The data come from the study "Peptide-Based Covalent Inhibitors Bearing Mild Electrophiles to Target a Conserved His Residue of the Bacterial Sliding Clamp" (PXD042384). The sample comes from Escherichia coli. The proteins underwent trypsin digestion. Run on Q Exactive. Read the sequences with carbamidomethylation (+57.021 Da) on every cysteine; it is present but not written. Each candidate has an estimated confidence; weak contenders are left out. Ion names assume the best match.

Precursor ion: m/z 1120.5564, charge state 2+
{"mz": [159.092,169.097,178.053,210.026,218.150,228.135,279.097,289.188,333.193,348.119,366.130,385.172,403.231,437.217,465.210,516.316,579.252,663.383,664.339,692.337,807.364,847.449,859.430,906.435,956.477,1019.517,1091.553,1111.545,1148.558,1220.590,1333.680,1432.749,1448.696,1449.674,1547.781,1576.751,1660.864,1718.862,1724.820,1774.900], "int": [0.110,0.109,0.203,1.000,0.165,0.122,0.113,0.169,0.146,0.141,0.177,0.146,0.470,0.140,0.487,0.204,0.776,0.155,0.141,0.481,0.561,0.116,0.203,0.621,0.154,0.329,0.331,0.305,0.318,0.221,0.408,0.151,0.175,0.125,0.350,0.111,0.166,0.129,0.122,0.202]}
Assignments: 692.337 [y6] | 1774.900 [b18]
ID: GSAFGGVKGRSQLPGM(ox)VEDAMK picked at isotope +2
Confidence: 20%
Competing matches: MFGKGGLGNLMKQAQQM(ox)QEK (confidence 15%); GSAFGGVKGRSQLP(ox)GMVEDAMK picked at isotope +2 (confidence 10%)
Precursor neutral mass: 2239.098 Da (M+2 peak)